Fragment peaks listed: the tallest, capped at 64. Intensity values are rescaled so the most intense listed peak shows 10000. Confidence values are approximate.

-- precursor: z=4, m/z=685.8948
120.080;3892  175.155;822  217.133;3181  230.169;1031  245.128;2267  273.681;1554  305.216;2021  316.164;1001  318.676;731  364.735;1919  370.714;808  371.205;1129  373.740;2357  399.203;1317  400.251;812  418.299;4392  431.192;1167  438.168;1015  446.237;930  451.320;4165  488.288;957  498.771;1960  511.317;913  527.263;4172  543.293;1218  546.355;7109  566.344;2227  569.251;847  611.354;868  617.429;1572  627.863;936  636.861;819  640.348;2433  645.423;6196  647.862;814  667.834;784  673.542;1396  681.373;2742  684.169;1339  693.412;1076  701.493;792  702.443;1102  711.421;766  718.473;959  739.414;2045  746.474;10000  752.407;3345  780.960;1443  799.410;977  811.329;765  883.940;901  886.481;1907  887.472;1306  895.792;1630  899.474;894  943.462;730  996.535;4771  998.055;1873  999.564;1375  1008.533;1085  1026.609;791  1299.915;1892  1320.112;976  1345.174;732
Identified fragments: 451.320 -> y1; 566.344 -> y2; 681.373 -> y3; 752.407 -> y4; 899.474 -> y5; 996.535 -> y6; 498.771 -> y6^2; 998.055 -> y15^2; 418.299 -> b1; 546.355 -> b2; 645.423 -> b3; 746.474 -> b4; 617.429 -> a3; 718.473 -> a4; 217.133 -> int PF-CO; 245.128 -> int PF; 316.164 -> int PFA; 399.203 -> int PPGF; 431.192 -> int PFAD; 446.237 -> int GFQL; 488.288 -> int FQLV; 527.263 -> int PPGFQ; 543.293 -> int PGFQL; 640.348 -> int PPGFQL; 120.080 -> Imm-F; 305.216 -> cleaved tag
Matches: {"(+304.21)-IQVTPPGFQLVFLPFADDK(+304.21)": "firm"}
Mods: a TMTpro tag on the N-terminus and a TMTpro tag on K19
Molecular formula: C119[13C]14H204N24[15N]4O33
Theoretical neutral mass: 2739.5497 Da
Error: +0.2 ppm
Bond coverage: 10 of 18
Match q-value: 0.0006
Protein: X-ray repair cross-complementing protein 6 (XRCC6, P12956)
Protein positions: 425-443
Taxon: Homo sapiens
Neutral mass: 2739.550 Da
Stretches of unproven order: P5-L13

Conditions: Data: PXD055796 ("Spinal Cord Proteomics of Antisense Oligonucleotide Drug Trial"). Taxon: Homo sapiens. Sample conditions: run type: fraction series; material: spinal cord tissue; extract: high-pH reversed-phase peptide fraction; fraction: 43. Peptides were produced with trypsin as the protease. The instrument in this experiment was Orbitrap Astral; ions were fragmented by HCD.